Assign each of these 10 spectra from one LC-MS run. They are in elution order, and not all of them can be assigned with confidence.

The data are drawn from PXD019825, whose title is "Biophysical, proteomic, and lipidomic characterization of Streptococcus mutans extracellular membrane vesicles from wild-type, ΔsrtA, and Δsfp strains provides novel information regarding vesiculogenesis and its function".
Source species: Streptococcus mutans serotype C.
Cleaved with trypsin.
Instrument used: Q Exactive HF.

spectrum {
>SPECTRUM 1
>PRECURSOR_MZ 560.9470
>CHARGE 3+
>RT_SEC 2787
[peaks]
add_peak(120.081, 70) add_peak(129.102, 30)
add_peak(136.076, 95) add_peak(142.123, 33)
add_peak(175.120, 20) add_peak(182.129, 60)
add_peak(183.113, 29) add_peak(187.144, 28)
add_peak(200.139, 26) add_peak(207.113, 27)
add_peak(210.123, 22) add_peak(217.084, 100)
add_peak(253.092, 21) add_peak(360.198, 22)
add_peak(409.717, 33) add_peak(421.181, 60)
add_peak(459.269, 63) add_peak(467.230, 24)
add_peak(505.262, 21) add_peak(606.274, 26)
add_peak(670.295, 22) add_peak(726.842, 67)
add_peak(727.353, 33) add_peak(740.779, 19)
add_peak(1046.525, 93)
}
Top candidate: QVLQYDDVMREQR via the M+1 peak - 0.99
Protein: Protein translocase subunit SecA (secA, Q8DSF0)
Peaks accounted for:
imm(Y): 136.08
y1: 175.12
a2: 200.14
b2-H2O: 210.12
y6(2+): 409.72
y7(2+): 467.23
y9(2+): 606.27
y10(2+): 670.30
y11(2+): 726.84

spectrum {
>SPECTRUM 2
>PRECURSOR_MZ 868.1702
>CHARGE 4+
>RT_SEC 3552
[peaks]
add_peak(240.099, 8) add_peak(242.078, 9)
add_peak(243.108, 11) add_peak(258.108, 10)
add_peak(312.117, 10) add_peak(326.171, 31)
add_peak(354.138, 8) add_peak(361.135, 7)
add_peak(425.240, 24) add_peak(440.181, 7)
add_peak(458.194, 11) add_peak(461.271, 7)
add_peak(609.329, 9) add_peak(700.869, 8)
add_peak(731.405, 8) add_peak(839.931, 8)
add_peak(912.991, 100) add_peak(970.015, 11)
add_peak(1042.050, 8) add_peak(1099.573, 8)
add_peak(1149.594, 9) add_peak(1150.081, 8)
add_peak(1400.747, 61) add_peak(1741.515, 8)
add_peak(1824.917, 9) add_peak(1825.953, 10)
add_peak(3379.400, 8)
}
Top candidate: EAEQSQNQAGETN(+0.98)GSIPVEVPKTDLDQAAKDAK - 0.55; alternatively something unlisted - 0.45
Peaks accounted for:
internal EQ-H2O: 240.10
internal QN: 243.11
internal EQ: 258.11
b3-H2O: 312.12
internal PVE: 326.17
internal TN(+0.98)GS: 361.14
internal PVEV: 425.24
b4-H2O: 440.18
b4: 458.19
y4: 461.27
y13(2+): 700.87
y7: 731.41
y17(2+): 912.99
y22(2+): 1149.59
y13: 1400.75

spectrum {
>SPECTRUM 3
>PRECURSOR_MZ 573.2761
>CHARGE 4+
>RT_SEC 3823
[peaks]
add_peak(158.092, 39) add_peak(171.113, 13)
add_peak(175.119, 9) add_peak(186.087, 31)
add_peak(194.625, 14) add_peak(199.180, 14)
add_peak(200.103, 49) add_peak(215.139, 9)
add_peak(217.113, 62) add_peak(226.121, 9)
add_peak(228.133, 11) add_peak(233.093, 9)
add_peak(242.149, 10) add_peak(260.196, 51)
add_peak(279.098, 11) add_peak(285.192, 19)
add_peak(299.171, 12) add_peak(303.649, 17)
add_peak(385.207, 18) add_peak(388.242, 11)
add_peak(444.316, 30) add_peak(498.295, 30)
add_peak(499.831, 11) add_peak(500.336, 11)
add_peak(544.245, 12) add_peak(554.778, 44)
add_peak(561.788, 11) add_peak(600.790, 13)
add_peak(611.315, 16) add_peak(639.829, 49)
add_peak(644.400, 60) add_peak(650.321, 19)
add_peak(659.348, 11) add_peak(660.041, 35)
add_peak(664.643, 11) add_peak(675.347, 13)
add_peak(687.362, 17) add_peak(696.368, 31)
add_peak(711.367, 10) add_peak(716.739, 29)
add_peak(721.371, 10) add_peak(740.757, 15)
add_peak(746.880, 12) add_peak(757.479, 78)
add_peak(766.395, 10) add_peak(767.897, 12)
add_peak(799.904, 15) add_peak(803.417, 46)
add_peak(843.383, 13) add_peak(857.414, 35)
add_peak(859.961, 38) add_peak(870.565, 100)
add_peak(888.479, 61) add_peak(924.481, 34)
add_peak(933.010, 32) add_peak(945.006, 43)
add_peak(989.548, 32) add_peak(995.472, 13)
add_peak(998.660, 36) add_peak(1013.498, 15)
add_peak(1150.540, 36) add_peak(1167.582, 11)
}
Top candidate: NAIYDN(+0.98)GNKVLSYYGNDGRR - 0.90
Protein: Glucosyltransferase-SI (gtfC, P13470)
Peaks accounted for:
a2: 158.09
y1: 175.12
b2: 186.09
y3(2+): 194.63
b3: 299.17
y3: 388.24
y9(2+): 544.25
y10(2+): 600.79
y11(2+): 650.32
y17(3+): 664.64
y14(2+): 799.90
y15(2+): 857.41

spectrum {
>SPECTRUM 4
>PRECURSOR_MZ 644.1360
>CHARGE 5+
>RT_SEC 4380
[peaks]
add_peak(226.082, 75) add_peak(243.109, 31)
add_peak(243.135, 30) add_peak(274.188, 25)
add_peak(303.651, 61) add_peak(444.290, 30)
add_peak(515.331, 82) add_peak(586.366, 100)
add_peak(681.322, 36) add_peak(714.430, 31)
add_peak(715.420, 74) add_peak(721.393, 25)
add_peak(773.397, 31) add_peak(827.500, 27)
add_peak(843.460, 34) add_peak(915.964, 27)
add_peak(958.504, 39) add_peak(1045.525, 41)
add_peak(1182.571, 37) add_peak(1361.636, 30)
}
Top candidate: NQAYRPLLLTTDN(+0.98)GIKAYHSDQEAAGLVR via the M+1 peak - 0.75; alternatively NQAYRPLLLTTDNGIKAYHSDQEAAGLVR via the M+2 peak - 0.15
Deamidation and a 13C precursor both add about 1 Da.
Peaks accounted for under the best match:
b2-NH3: 226.08
b2: 243.11
y2: 274.19
y4: 444.29
y5: 515.33
y6: 586.37
y7: 715.42
b7: 843.46
y9: 958.50
y10: 1045.53
y11: 1182.57

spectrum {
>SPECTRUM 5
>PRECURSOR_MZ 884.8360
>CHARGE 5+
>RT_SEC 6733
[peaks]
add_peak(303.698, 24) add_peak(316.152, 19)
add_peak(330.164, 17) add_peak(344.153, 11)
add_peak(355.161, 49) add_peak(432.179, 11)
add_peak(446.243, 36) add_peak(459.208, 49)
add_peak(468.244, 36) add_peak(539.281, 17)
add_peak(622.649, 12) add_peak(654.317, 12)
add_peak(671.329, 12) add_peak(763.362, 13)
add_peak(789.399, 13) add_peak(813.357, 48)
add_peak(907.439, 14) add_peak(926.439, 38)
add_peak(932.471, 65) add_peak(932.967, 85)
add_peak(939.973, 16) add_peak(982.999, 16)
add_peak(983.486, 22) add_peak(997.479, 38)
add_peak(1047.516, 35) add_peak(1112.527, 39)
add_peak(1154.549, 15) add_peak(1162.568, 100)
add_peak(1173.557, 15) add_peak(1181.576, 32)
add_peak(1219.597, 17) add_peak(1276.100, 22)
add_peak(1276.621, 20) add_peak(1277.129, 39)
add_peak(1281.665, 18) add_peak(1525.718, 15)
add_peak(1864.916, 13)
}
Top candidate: SIEEPQELAIDSLDVTQNITEETPQIEDFKVESEEASKK via the M+1 peak - 0.60; alternatively SIEEPQELAIDSLDVTQNITEETPQ(+0.98)IEDFKVESEEASKK - 0.20; alternatively SIEEPQELAIDSLDVTQN(+0.98)ITEETPQIEDFKVESEEASKK - 0.10
Deamidation and a 13C precursor both add about 1 Da.
Protein: Helix-turn-helix domain-containing protein (IGS65_007530, A0AAX1K288)
Peaks accounted for under the best match:
internal IDS: 316.15
b3: 330.16
internal TQN: 344.15
internal EPQ: 355.16
b4: 459.21
internal PQEL: 468.24
internal PQELA: 539.28
y13(2+): 763.36
b7: 813.36
y8: 907.44
b8: 926.44
y16(2+): 932.47
y16(2+) 13C: 932.97
y17(2+): 983.00
b9: 997.48
y18(2+): 1047.52
y20(2+): 1162.57
y22(2+): 1276.10
y11: 1281.67
y13: 1525.72
b33(2+): 1864.92

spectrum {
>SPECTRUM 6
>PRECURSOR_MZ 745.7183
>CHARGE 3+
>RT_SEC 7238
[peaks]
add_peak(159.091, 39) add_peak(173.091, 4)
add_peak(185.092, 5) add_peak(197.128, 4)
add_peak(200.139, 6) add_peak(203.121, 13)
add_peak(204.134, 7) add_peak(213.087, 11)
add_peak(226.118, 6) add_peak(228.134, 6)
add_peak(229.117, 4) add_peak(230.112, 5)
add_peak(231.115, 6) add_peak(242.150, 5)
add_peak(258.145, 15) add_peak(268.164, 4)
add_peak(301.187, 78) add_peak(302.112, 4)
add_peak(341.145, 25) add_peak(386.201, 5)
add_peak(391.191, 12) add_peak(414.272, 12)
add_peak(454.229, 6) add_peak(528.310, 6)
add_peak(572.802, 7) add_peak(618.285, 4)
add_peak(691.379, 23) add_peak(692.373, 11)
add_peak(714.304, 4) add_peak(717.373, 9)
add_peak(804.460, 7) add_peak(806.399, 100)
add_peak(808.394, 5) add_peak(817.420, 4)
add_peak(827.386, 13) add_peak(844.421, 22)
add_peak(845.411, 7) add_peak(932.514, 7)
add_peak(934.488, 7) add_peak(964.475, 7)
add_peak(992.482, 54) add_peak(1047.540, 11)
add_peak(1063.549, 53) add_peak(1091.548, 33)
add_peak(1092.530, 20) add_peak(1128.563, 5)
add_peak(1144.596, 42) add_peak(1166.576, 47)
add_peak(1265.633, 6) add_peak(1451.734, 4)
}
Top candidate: SGIQVIADWVPDQIYNLPGK + a sodium ion in place of a proton (+21.982 Da) (site open) - 0.90
Protein: Glucosyltransferase-S (gtfD, P49331)
Peaks accounted for:
imm(W): 159.09
internal PD-CO: 185.09
internal VP: 197.13
internal QV-CO: 200.14
y2: 204.13
internal PD: 213.09
internal QV: 228.13
internal IQ: 242.15
b3: 258.15
internal LPG: 268.16
y3: 301.19
internal PDQ: 341.15
b4: 386.20
y4: 414.27
internal PDQI: 454.23
y5: 528.31
y10(2+): 572.80
y6: 691.38
y7: 804.46
b8: 806.40
y8: 932.51
b9: 992.48
y9: 1047.54
a10: 1063.55
b10: 1091.55
y10: 1144.60

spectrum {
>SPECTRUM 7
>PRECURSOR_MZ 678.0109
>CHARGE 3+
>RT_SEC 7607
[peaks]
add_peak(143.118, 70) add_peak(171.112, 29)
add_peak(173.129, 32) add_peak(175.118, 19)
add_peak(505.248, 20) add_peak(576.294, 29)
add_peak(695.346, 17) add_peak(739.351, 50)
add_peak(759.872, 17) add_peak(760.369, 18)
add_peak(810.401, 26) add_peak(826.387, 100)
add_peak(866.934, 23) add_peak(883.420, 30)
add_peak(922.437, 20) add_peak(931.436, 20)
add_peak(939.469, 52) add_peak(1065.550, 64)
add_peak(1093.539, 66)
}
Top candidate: GIELTEAFPIISYAQAMR plus a sodium ion in place of a proton (+21.982 Da), site not determined - 0.90
Protein: Aspartate--tRNA(Asp/Asn) ligase (aspS1, Q8DSG3)
Peaks accounted for:
a2: 143.12
b2: 171.11
y1: 175.12
y4: 505.25
y5: 576.29
y6: 739.35
y13(2+): 759.87
y13(2+) 13C: 760.37
y14(2+): 810.40
y7: 826.39
y15(2+): 866.93
b8: 883.42
y8-NH3: 922.44
y8: 939.47
a10: 1065.55
b10: 1093.54

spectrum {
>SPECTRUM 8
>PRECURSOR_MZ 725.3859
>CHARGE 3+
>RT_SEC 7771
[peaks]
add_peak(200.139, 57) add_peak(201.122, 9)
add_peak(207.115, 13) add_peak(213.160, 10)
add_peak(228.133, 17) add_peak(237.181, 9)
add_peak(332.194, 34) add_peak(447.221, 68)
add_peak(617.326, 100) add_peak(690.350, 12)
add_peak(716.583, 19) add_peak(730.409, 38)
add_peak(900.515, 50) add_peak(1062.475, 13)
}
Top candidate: NISFEVADGELVGLIGLN(+0.98)GAGK - 0.90
Protein: ABC transporter ATP-binding protein (IGS65_005805, A0AAX1K0Q1)
Peaks accounted for:
a2: 200.14
internal IS: 201.12
internal LV: 213.16
b2: 228.13
y4: 332.19
y5: 447.22
y7: 617.33
b6: 690.35
y8: 730.41
y10: 900.52
b10: 1062.48

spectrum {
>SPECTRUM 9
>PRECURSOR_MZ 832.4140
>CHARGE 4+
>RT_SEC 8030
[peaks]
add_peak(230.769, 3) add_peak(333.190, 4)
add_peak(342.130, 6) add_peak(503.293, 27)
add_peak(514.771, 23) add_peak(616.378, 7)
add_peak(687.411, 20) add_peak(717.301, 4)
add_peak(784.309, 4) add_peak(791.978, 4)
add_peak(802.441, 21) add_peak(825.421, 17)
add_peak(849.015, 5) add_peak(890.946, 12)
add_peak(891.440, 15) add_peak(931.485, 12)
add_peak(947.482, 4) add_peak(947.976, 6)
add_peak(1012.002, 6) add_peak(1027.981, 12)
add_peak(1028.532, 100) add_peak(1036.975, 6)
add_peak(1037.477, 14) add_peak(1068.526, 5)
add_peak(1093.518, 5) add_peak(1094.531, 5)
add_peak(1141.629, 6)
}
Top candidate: none found

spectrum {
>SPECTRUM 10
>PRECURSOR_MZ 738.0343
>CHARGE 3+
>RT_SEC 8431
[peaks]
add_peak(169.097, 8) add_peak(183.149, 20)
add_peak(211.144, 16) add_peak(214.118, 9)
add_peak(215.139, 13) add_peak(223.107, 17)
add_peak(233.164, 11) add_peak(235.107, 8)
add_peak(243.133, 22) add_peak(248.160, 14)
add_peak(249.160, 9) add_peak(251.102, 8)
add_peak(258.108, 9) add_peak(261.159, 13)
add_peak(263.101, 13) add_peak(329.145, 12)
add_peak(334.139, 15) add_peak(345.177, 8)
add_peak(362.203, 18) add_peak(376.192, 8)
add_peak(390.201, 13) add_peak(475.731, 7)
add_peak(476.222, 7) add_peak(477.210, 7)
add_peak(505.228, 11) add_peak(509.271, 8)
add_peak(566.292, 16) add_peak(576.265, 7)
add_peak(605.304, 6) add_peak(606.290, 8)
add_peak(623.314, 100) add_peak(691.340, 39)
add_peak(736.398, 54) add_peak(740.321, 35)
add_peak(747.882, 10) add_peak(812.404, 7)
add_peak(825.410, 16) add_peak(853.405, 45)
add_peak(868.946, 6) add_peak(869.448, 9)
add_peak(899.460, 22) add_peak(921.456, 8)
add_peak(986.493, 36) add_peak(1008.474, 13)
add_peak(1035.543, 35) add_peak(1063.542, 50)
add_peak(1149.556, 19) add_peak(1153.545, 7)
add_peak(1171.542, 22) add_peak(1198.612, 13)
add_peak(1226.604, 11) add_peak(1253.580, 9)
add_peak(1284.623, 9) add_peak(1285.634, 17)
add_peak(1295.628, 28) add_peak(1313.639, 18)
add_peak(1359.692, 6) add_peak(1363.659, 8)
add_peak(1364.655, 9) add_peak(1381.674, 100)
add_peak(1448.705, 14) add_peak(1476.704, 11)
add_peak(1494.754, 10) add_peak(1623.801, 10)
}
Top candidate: no confident match